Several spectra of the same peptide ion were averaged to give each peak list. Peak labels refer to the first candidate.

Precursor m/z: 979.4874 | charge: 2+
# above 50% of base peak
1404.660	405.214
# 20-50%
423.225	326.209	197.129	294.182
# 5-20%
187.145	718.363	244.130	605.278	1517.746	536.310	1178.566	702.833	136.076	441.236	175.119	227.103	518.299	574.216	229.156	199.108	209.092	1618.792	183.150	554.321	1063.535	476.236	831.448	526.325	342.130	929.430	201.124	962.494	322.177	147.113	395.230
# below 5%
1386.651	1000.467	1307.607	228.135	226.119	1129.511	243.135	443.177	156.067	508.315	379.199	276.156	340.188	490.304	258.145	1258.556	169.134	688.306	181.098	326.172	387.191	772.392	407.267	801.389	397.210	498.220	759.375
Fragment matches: 147.113 y1, 276.156 y2, 476.236 y4, 605.278 y5, 718.363 y6, 831.448 y7, 962.494 y8, 1063.535 y9, 1178.566 y10, 1307.607 y11, 1404.660 y12, 702.833 y12++, 1517.746 y13, 759.375 y13++, 1618.792 y14, 227.103 b2, 340.188 b3, 441.236 b4, 554.321 b5, 258.145 y2-H2O, 387.191 y3-H2O, 1386.651 y12-H2O, 801.389 y14-NH3++, 209.092 b2-H2O, 322.177 b3-H2O, 423.225 b4-H2O, 536.310 b5-H2O, 199.108 a2, 526.325 a5, 243.135 internal-IE, 342.130 internal-PED, 443.177 internal-PEDT, 574.216 internal-PEDTM
Possible peptides:
- EPLTLPEDTMIIEAEEK (near certain)
Mods: none
Molecular formula: C85H140N18O32S
Calculated monoisotopic mass: 1956.9602 Da
Bonds covered: 14 of 16

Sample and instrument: Sample organism: Escherichia coli. Fragmentation: HCD.